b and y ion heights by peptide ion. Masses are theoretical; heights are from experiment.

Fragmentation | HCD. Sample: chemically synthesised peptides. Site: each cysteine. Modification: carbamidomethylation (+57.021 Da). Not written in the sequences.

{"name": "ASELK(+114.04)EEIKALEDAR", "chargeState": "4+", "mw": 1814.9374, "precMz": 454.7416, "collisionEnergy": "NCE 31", "data": {"159.076": [30, "b2"],"175.119": [14, "y1"],"246.156": [100, "y2"],"288.119": [12, "b3"],"361.183": [34, "y3"],"401.203": [6, "b4"],"401.725": [28, "y7(2+)"],"458.267": [23, "y8(2+)"],"490.226": [37, "y4"],"510.283": [20, "y12(3+)"],"522.788": [14, "y9(2+)"],"553.297": [7, "y13(3+)"],"582.307": [7, "y14(3+)"],"587.309": [49, "y10(2+)"],"603.310": [34, "y5"],"643.341": [4, "b5"],"674.347": [77, "y6"],"708.378": [36, "y11(2+)"],"764.920": [24, "y12(2+)"],"802.442": [18, "y7"],"915.526": [5, "y8"]}}

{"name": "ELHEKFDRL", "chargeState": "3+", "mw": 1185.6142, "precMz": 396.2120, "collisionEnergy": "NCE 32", "data": {"132.102": [2, "y1"],"275.653": [4, "y4(2+)"],"288.203": [48, "y2"],"319.169": [1, "b5(2+)"],"339.700": [7, "y5(2+)"],"380.193": [10, "b3"],"403.230": [89, "y3"],"450.217": [2, "b7(2+)"],"472.751": [52, "y7(2+)"],"509.235": [2, "b4"],"528.267": [6, "b8(2+)"],"529.293": [4, "y8(2+)"],"550.298": [100, "y4"],"678.393": [37, "y5"],"807.436": [31, "y6"]}}

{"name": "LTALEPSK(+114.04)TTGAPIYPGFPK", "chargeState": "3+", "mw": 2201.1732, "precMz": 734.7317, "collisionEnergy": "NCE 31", "data": {"147.113": [5, "y1"],"215.139": [29, "b2"],"244.166": [37, "y2"],"286.176": [23, "b3"],"391.234": [5, "y3"],"399.260": [13, "b4"],"448.255": [5, "y4"],"459.758": [53, "y8(2+)"],"528.303": [25, "b5"],"545.308": [89, "y5"],"708.372": [48, "y6"],"745.904": [6, "y13(2+)"],"789.420": [5, "y14(2+)"],"821.456": [11, "y7"],"829.443": [6, "b15(2+)"],"837.946": [96, "y15(2+)"],"902.467": [8, "y16(2+)"],"918.508": [100, "y8"],"989.545": [8, "y9"],"994.528": [9, "y18(2+)"],"1045.052": [3, "y19(2+)"],"1046.567": [27, "y10"],"1055.573": [3, "b9"],"1147.615": [17, "y11"],"1248.662": [15, "y12"]}}

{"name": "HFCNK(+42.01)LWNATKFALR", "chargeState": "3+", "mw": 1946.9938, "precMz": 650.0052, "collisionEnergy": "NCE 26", "data": {"175.119": [9, "y1"],"285.135": [37, "b2"],"365.160": [61, "b5(2+)"],"460.769": [11, "y8(2+)"],"506.309": [28, "y4"],"514.742": [9, "b7(2+)"],"553.809": [25, "y9(2+)"],"607.282": [31, "b9(2+)"],"634.404": [25, "y5"],"729.314": [38, "b5"],"735.451": [42, "y6"],"752.425": [12, "y12(2+)"],"806.488": [25, "y7"],"832.440": [100, "y13(2+)"],"842.398": [54, "b6"],"905.975": [82, "y14(2+)"],"920.531": [45, "y8"],"1028.477": [14, "b7"],"1106.611": [28, "y9"]}}

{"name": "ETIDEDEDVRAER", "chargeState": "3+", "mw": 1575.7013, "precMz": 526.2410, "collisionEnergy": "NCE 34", "data": {"175.119": [11, "y1"],"231.098": [4, "b2"],"266.154": [1, "y4(2+)"],"315.688": [52, "y5(2+)"],"373.201": [6, "y6(2+)"],"375.199": [4, "y3"],"437.723": [23, "y7(2+)"],"495.236": [25, "y8(2+)"],"559.757": [43, "y9(2+)"],"617.271": [100, "y10(2+)"],"630.368": [2, "y5"],"673.813": [31, "y11(2+)"],"724.337": [3, "y12(2+)"]}}

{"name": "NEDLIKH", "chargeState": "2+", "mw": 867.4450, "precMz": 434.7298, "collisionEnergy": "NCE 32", "data": {"156.077": [100, "y1"],"244.093": [20, "b2"],"255.674": [4, "y4(2+)"],"284.172": [34, "y2"],"359.120": [22, "b3"],"377.708": [4, "y6(2+)"],"397.256": [15, "y3"],"472.204": [7, "b4"],"510.340": [15, "y4"],"625.367": [36, "y5"],"754.409": [10, "y6"]}}

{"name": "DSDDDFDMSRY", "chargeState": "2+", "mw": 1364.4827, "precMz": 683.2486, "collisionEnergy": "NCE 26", "data": {"182.081": [12, "y1"],"203.066": [40, "b2"],"318.093": [22, "b3"],"338.182": [13, "y2"],"425.214": [45, "y3"],"433.120": [25, "b4"],"467.192": [1, "y7(2+)"],"548.147": [25, "b5"],"556.255": [51, "y4"],"582.219": [4, "y9(2+)"],"592.712": [4, "b10(2+)"],"625.735": [2, "y10(2+)"],"671.282": [100, "y5"],"695.216": [11, "b6"],"810.242": [8, "b7"],"818.350": [78, "y6"],"933.377": [58, "y7"],"941.283": [4, "b8"],"1048.404": [50, "y8"],"1163.431": [49, "y9"],"1184.416": [7, "b10"],"1250.463": [2, "y10"]}}

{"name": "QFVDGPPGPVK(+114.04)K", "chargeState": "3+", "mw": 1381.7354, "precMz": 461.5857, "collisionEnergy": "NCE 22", "data": {"147.113": [4, "y1"],"276.134": [5, "b2"],"293.190": [31, "y4(2+)"],"370.227": [13, "y6(2+)"],"375.203": [2, "b3"],"389.251": [6, "y2"],"418.753": [26, "y7(2+)"],"447.264": [20, "y8(2+)"],"488.319": [4, "y3"],"490.230": [2, "b4"],"504.777": [24, "y9(2+)"],"547.251": [60, "b5"],"554.311": [12, "y10(2+)"],"585.372": [43, "y4"],"627.846": [2, "y11(2+)"],"642.393": [42, "y5"],"644.304": [14, "b6"],"739.446": [100, "y6"],"798.378": [5, "b8"]}}